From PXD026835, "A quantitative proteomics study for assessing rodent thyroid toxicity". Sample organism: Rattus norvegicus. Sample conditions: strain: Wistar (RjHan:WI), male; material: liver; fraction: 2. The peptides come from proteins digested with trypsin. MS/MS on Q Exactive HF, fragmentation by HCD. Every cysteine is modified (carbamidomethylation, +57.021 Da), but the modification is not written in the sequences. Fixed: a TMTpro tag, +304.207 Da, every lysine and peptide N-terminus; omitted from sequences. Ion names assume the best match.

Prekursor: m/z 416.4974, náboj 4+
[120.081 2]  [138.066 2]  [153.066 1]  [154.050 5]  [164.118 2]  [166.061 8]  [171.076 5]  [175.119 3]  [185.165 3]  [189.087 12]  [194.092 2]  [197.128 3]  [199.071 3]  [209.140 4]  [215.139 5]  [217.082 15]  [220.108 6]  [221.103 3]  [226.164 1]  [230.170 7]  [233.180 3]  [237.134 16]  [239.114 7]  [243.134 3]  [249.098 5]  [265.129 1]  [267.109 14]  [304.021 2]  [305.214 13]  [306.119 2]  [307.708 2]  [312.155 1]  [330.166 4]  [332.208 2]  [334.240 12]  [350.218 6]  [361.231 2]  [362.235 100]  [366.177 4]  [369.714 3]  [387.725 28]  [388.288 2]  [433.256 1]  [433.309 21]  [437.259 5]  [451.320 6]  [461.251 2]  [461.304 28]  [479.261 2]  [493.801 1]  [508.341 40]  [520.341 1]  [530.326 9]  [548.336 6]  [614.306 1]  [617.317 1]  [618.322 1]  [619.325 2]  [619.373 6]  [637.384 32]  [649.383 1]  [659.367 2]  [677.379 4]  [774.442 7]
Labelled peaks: 362.235 (b1), 508.341 (y2), 637.384 (y3), 387.725 (y4++), 461.304 (b2), 433.309 (a2), 237.134 (int. VH), 217.082 (int. SE), 267.109 (int. HE), 305.214 (cleaved tag), 189.087 (int. SE-CO), 334.240 (a1), 530.326 (b3-H2O), 774.442 (y4), 239.114 (int. HE-CO), 451.320 (y1), 548.336 (b3), 350.218 (int. IVH), 619.373 (y3-H2O), 215.139 (int. EI-CO), 249.098 (int. HE-H2O), 437.259 (y5++), 209.140 (int. VH-CO), 366.177 (int. VHE), 330.166 (int. SEI), 677.379 (b4), 199.071 (int. SE-H2O), 243.134 (int. EI), 479.261 (int. EIVH), 659.367 (b4-H2O), 493.801 (y6++), 520.341 (a3), 312.155 (int. SEI-H2O), 226.164 (y1++), 649.383 (a4)
Candidate peptides:
#1 GVSEIVHEGK [secure]
PTMs: only the fixed ones
Error: +0.4 ppm
Explained intensity: 84%
Backbone bonds with an ion: 9 of 9
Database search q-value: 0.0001
Protein: Fatty acid-binding protein, liver (Fabp1, P02692)
Order taken from the database: none